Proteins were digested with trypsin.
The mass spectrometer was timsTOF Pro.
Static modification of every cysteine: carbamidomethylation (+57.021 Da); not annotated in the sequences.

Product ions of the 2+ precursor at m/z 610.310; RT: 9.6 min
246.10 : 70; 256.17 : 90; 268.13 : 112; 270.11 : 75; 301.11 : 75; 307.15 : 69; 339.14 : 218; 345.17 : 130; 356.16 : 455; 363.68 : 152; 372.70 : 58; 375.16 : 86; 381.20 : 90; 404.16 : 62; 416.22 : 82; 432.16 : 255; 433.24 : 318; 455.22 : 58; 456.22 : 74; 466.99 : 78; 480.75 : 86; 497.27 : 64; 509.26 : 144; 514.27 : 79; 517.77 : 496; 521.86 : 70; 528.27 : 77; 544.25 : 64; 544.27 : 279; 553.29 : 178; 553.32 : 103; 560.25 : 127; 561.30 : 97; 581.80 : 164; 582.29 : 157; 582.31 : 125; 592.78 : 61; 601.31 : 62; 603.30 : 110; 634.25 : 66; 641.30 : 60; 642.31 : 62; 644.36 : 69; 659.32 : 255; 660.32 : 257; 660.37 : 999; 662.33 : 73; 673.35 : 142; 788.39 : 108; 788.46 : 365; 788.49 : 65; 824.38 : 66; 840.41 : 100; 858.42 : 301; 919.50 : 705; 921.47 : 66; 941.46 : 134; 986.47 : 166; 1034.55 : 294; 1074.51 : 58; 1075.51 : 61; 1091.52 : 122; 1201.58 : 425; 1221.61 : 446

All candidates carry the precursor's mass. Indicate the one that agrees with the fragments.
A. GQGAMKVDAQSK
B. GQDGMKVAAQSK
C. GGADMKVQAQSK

Option C, GGADMKVQAQSK.

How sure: 99%
Peaks accounted for: y4 = 433.24, y5 +Q = 561.30, y6 +V = 660.37, y7 +K = 788.46, y8 +M = 919.50, y9^2 +D = 517.77, y10^2 +A = 553.29, y11^2 +G = 581.80, b5 = 432.16, b6 +K = 560.25, b7 +V = 659.32, b9 +QA = 858.42, b10 +Q = 986.47, y3-17 = 345.17, y4-17 = 416.22, y5-17 = 544.27, y9-17^2 = 509.26, b7-18 = 641.30, b9-18 = 840.41, precursor-18^2 = 601.31